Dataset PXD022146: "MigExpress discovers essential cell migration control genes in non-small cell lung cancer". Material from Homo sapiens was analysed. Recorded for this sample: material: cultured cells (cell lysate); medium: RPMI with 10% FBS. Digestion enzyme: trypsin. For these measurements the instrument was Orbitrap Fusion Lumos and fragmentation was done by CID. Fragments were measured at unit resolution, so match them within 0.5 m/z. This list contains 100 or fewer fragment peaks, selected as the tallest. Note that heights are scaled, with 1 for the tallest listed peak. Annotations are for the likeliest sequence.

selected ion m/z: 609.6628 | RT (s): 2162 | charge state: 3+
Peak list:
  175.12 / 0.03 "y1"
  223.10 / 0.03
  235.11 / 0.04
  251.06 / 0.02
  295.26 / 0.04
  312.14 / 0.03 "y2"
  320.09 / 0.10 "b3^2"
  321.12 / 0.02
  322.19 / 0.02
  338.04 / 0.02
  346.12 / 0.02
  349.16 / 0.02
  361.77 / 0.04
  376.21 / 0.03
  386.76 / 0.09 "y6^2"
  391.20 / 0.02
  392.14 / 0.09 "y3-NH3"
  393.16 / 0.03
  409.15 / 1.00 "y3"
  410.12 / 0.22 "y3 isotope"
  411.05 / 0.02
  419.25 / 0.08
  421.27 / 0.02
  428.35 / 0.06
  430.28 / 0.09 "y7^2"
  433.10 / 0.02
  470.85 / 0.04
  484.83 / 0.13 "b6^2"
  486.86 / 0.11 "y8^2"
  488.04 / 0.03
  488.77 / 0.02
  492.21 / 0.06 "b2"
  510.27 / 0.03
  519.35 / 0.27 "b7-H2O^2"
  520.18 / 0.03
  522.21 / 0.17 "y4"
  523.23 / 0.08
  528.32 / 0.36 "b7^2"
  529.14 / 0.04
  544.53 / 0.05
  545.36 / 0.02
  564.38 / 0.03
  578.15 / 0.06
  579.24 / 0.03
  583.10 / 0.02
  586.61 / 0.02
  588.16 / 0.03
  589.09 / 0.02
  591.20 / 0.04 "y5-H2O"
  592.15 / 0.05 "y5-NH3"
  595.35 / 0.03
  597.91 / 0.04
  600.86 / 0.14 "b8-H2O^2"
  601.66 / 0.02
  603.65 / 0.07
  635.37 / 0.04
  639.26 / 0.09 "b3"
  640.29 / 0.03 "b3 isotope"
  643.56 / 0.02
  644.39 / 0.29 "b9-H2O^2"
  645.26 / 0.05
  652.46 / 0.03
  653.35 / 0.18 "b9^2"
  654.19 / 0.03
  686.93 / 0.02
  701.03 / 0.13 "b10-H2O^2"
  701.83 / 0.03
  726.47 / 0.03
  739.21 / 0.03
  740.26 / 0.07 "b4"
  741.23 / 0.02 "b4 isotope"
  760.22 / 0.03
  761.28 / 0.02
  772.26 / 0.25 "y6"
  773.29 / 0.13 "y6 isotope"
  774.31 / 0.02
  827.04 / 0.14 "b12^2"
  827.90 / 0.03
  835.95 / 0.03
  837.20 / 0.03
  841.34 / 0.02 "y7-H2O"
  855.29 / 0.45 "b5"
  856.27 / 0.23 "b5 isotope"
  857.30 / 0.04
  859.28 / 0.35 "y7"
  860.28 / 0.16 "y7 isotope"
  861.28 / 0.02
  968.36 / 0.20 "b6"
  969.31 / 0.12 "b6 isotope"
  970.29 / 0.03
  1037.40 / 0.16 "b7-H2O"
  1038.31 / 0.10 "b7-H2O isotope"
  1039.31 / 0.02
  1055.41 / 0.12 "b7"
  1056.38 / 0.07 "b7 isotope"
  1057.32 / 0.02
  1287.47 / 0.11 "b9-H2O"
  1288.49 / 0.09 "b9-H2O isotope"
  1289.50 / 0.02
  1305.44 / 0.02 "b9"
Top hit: (+229.16)-YVFTDISYSIPHR
Confidence: very strong
Modifications: a TMT 6/10/11-plex tag on the N-terminus
Formula: C83[13C]4H128N19[15N]O23
Calculated mass: 1825.9566 Da
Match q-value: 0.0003
Taxon: Homo sapiens
Measured neutral mass: 1825.967 Da
Residues the ladder does not order: Y1-V2, Y8-S9